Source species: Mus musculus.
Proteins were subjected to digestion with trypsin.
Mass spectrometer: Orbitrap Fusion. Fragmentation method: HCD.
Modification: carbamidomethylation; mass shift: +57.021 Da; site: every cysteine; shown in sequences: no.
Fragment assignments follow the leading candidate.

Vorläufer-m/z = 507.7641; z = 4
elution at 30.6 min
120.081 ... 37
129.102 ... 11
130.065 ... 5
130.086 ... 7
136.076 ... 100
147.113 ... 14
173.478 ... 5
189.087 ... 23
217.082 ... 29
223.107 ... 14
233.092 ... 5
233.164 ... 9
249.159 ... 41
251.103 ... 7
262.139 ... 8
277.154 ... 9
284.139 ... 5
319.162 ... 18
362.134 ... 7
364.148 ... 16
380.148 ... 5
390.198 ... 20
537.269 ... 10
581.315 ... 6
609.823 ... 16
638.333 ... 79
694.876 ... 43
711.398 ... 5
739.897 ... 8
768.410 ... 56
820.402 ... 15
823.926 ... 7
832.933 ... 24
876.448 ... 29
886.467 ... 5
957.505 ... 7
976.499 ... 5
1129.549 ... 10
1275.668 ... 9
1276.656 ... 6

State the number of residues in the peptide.
Residue count: 16.

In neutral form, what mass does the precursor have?
First m/z − 1.00728, then × 4: 2027.027 Da.

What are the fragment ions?
- y1 +K, 147.113
- y2 +D, 262.139
- y3 +G, 319.162
- y4 +A, 390.198
- y5 +F, 537.269
- y7 +PW, 820.402
- y8 +R, 976.499
- y9^2 +K[GG], 609.823
- y10 +G, 1275.668
- y10^2, 638.333
- y11^2 +L, 694.876
- y12^2 +F, 768.410
- y13^2 +E, 832.933
- y14^2 +S, 876.448
- b2 +LY, 277.154
- y1-H2O, 129.102
- y1-NH3, 130.086
- y13-H2O^2, 823.926
- a2, 249.159
- int(SE-CO), 189.087
- int(SE), 217.082
- int(YS-CO), 223.107
- int(YS-H2O), 233.092
- int(YS), 251.103
- int(PW), 284.139
- int(YSE-H2O), 362.134
- int(SEF), 364.148
- int(YSE), 380.148
- imm. F, 120.081
- imm. Y, 136.076

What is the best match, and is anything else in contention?
LYSEFLGK[GG]RPWFAGDK - 99%

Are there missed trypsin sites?
No.

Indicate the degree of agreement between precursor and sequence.
Referenced to the computed m/z of 507.7639, the error is +0.4 ppm.